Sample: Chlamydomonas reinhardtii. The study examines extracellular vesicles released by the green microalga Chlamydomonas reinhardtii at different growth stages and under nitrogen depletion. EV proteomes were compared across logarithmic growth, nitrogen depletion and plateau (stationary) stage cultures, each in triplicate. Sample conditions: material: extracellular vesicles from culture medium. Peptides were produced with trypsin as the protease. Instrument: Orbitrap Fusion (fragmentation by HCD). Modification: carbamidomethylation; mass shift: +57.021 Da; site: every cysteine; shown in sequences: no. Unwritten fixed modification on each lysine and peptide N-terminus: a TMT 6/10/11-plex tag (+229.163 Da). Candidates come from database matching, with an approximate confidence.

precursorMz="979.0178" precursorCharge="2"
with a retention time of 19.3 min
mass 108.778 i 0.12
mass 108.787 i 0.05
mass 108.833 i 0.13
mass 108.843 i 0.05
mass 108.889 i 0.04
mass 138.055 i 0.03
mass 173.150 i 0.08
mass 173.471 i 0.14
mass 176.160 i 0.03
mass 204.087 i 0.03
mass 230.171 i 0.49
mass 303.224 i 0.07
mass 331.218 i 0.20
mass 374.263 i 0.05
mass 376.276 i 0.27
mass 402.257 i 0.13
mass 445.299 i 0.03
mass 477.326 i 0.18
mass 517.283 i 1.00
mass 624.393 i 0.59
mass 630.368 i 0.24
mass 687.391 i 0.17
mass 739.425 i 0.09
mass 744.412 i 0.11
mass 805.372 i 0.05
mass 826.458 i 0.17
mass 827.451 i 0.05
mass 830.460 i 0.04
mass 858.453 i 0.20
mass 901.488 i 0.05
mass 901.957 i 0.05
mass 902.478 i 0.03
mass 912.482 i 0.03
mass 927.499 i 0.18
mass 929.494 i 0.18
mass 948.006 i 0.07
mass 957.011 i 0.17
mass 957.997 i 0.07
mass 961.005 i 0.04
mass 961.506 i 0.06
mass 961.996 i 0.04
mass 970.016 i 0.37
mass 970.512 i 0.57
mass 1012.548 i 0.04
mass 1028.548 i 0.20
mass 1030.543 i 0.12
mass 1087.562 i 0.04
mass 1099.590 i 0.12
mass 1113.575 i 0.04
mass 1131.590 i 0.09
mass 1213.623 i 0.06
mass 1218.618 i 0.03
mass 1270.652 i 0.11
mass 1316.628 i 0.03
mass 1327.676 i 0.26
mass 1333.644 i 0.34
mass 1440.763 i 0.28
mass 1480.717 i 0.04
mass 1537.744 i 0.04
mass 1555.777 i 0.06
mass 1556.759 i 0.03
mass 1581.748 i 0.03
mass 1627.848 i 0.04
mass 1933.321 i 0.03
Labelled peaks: 376.276 y(1) +K, 477.326 y(2) +T, 624.393 y(3) +F, 739.425 y(4) +D, 826.458 y(5) +S, 927.499 y(6) +T, 1028.548 y(7) +T, 1099.590 y(8) +A, 1213.623 y(9) +N, 1270.652 y(10) +G, 1327.676 y(11) +G, 1440.763 y(12) +L, 1555.777 y(13) +D, 331.218 b(1) +T, 402.257 b(2) +A, 517.283 b(3) +D, 630.368 b(4) +L, 687.391 b(5) +G, 744.412 b(6) +G, 858.453 b(7) +N, 929.494 b(8) +A, 1030.543 b(9) +T, 1131.590 b(10) +T, 1218.618 b(11) +S, 1333.644 b(12) +D, 1480.717 b(13) +F, 1581.748 b(14) +T, 1113.575 b(10)-18, 1316.628 b(12)-17, 303.224 a(1), 374.263 a(2), 830.460 a(7), 970.016 p-18^2+, 970.512 p-17^2+, 230.171 cleaved tag
Top hit: TADLGGNATTSDFTK, probability 0.99
Modifications: only the fixed ones
Molecular formula: C78[13C]8H139N19[15N]2O30
Intensity explained: 81%
Bond coverage: 14 of 14
Order not shown by the fragments: none